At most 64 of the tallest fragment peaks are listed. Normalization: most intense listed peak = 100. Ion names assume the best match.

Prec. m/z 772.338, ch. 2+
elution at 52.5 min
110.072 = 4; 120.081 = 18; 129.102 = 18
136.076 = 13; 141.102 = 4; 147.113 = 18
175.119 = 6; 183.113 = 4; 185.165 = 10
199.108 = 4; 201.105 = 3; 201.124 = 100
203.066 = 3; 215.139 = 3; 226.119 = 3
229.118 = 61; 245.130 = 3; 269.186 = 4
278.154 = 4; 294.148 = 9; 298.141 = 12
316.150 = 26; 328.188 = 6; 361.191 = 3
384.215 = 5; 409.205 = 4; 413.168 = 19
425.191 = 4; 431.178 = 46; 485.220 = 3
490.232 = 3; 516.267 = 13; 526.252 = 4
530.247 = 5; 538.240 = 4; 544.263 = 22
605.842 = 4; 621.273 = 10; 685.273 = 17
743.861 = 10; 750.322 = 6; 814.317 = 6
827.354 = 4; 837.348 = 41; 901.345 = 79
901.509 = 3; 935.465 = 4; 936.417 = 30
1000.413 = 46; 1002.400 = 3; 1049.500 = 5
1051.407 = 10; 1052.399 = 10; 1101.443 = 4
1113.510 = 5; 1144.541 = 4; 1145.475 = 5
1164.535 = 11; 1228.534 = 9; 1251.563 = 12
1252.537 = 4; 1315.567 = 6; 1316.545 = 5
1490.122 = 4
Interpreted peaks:
- a2, 201.124
- y7, 901.345
- b2, 229.118
- b4, 431.178
- y8, 1000.413
- y7-CH4SO, 837.348
- y8-CH4SO, 936.417
- b3, 316.150
- b5, 544.263
- b4-H2O, 413.168
- y1-H2O, 129.102
- y1, 147.113
- y5, 685.273
- a5, 516.267
- y11-CH4SO, 1251.563
- b3-H2O, 298.141
- y10-CH4SO, 1164.535
- y5-CH4SO, 621.273
- y10, 1228.534
- y11, 1315.567
- int DLV, 328.188
- y6, 814.317
- y6-CH4SO, 750.322
- y9, 1113.510
- y9-CH4SO, 1049.500
- b5-H2O, 526.252
- y2, 278.154
- y3, 425.191
- y4-CH4SO, 490.232
- int SD, 203.066
- y3-CH4SO, 361.191
Likeliest peptide: DLSDLVSEMEM(+15.99)MK, probability 40%; or DLSDLVSEM(+15.99)EMMK, probability 30%; or DLSDLVSEMEMM(+15.99)K, probability 30%
Observed mass: 1542.661 Da

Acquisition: organism=Homo sapiens. The digest was prepared with trypsin. Frag. method: HCD.